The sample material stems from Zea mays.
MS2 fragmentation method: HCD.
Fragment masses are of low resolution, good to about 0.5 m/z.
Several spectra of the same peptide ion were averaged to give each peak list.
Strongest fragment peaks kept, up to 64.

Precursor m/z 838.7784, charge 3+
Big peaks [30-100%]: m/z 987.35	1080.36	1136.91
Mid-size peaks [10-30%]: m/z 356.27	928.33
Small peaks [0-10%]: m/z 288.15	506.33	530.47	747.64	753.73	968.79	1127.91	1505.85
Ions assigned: [(288.15, "y2+ +LR"), (506.33, "y4+ +MS"), (1505.85, "y13+"), (753.73, "y13++"), (987.35, "y17++"), (1080.36, "y18++ +W"), (1136.91, "y19++ +I"), (356.27, "b3+ +IEI"), (747.64, "y6-H2O+"), (928.33, "y16-NH3++"), (1127.91, "y19-H2O++")]
Ranking:
1. IEIWTPIRPSLSNIEQMMSLR, 0.90
Modified residues: none
Formula: C111H184N30O32S2
Calculated mass: 2513.3134 Da
Bond coverage: 6 of 20
Residues whose order the peaks leave open: I1-E2, T5-R8, P9-M17, M18-S19, L20-R21